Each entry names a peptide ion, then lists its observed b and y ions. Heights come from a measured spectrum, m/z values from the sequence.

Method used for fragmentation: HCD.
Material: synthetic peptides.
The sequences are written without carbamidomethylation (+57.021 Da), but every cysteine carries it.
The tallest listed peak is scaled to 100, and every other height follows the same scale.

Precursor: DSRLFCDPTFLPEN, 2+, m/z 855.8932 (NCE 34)
133.06 2 y1
262.10 7 y2
359.16 100 y3
447.69 2 b7(2+)
472.24 11 y4
496.22 1 b8(2+)
546.74 2 b9(2+)
619.32 3 b5
620.28 2 b10(2+)
779.35 7 b6
894.38 44 b7
1092.47 7 y9
1239.54 14 y10
1352.62 18 y11

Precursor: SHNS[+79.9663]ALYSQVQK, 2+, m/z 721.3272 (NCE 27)
147.11 15 y1
225.10 100 b2
275.17 27 y2
339.14 16 b3
374.24 18 y3
427.17 2 b7(2+)
502.30 11 y4
506.14 6 b4
534.71 3 b9(2+)
577.18 5 b5
584.25 4 b10(2+)
589.33 43 y5
609.28 1 y10(2+)
677.81 19 y11(2+)
690.26 37 b6
752.39 51 y6
853.32 24 b7
865.48 24 y7
936.51 19 y8
940.36 4 b8
1068.41 14 b9
1103.51 13 y9
1167.48 19 b10
1217.56 30 y10
1295.54 7 b11

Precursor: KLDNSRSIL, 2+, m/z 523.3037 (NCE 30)
132.10 6 y1
242.19 12 b2
245.19 2 y2
357.21 13 b3
357.70 2 b6(2+)
401.21 8 b7(2+)
457.76 41 b8(2+)
459.26 1 y8(2+)
488.32 3 y4
558.29 1 b5
575.35 8 y5
689.39 31 y6
714.39 2 b6
801.42 2 b7
804.42 100 y7
914.51 2 b8
917.51 90 y8

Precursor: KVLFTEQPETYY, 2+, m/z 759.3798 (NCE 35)
182.08 74 y1
228.17 8 b2
341.25 24 b3
345.14 84 y2
423.74 5 b7(2+)
446.19 8 y3
488.32 27 b4
587.31 7 b10(2+)
589.37 12 b5
672.29 32 y5
718.41 28 b6
846.47 100 b7
943.52 5 b8
1072.57 19 b9
1173.61 18 b10

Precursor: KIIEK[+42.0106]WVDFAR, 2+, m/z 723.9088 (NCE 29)
175.12 9 y1
242.19 12 b2
246.16 4 y2
355.27 11 b3
393.22 33 y3
482.26 5 y7(2+)
484.31 7 b4
508.25 17 y4
546.78 2 y8(2+)
603.32 7 y9(2+)
607.32 22 y5
654.42 9 b5
659.86 3 y10(2+)
793.40 43 y6
840.50 8 b6
939.57 5 b7
963.50 42 y7
1054.59 14 b8
1092.55 58 y8
1201.66 1 b9
1205.63 100 y9
1272.70 3 b10
1318.72 27 y10